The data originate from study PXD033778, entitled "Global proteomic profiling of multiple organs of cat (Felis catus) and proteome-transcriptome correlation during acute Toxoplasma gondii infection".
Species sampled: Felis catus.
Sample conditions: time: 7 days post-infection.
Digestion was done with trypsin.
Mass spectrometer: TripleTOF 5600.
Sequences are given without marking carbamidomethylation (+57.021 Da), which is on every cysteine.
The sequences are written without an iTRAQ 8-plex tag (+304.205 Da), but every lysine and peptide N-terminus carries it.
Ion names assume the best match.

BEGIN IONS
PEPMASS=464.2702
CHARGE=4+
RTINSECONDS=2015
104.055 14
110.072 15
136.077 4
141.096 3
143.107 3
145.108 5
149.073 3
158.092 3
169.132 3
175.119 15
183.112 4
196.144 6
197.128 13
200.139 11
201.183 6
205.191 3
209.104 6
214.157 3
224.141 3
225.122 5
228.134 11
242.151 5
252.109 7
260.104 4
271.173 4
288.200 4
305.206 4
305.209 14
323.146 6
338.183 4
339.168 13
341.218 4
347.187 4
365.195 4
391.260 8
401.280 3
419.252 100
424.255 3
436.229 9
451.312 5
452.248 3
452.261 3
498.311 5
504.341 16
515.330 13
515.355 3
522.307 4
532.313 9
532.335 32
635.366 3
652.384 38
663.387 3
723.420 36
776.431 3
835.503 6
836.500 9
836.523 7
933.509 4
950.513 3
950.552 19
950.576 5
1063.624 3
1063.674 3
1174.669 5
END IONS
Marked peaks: 175.119 (y1) | 288.200 (y2) | 401.280 (y3) | 515.330 (y4) | 652.384 (y5) | 723.420 (y6) | 836.500 (y7) | 950.552 (y8) | 1063.624 (y9) | 532.313 (y9++) | 419.252 (b1) | 532.335 (b2) | 663.387 (b3) | 158.092 (y1-NH3) | 271.173 (y2-NH3) | 498.311 (y4-NH3) | 635.366 (y5-NH3) | 933.509 (y8-NH3) | 1174.669 (y10-NH3) | 391.260 (a1) | 504.341 (a2) | 200.139 (int LN-CO) | 228.134 (int LN) | 252.109 (int HN) | 260.104 (int MQ) | 323.146 (int AHN) | 341.218 (int LNL) | 436.229 (int NLAH) | 104.055 (M immonium) | 110.072 (H immonium) | 305.209 (whole tag)
Rank 1: NLMQLNLAHNILR, very high
PTMs: only the fixed ones | Calculated monoisotopic mass: 1853.0612 Da | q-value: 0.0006 | From protein: LRRNT domain-containing protein (PRELP, A0ABI7XYS0) | Order taken from the database: none